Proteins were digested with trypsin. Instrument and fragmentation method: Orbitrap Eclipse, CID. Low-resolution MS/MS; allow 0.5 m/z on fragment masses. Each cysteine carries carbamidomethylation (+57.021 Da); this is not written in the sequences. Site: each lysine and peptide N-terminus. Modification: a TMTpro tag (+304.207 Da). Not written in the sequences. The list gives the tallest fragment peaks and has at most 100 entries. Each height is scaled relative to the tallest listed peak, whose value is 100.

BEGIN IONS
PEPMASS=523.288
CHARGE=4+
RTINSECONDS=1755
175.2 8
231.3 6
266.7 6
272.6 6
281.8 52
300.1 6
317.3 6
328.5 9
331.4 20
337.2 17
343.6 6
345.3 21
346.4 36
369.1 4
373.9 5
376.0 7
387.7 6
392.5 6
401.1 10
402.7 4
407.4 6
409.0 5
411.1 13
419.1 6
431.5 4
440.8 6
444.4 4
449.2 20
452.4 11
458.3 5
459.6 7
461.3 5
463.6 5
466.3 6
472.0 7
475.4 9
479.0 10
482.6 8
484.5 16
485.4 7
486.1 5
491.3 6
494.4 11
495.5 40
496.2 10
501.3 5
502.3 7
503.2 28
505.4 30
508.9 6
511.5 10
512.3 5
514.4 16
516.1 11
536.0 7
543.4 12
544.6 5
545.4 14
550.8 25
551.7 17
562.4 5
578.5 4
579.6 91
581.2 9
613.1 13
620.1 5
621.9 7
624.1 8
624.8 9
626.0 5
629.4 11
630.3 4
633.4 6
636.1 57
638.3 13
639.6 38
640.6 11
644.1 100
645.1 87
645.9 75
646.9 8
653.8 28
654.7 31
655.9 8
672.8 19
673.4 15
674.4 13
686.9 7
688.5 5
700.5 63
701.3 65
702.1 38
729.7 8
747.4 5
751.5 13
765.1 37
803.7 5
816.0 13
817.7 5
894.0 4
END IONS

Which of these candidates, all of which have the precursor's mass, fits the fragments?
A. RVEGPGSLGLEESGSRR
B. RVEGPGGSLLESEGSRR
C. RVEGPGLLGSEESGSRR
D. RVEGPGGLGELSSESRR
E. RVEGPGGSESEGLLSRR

RVEGPGSLGLEESGSRR (A).

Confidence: 99%
Peak annotations: y1 (175.2); y5(2+) (281.8); y2 (331.4); b3(2+) (345.3); y6(2+) (346.4); y3-17 (401.1); y13(3+) (449.2); b1 (461.3); y4 (475.4); b7(2+) (494.4); y9(2+) (495.5); b2-17 or y10-18(2+) (543.4); b8(2+) (550.8); y5 (562.4); b9(2+) (579.6); y12(2+) (624.8); b10(2+) (636.1); b16(3+) (639.6); y13(2+) (672.8); b11(2+) (700.5); y14(2+) (701.3); b12(2+) (765.1)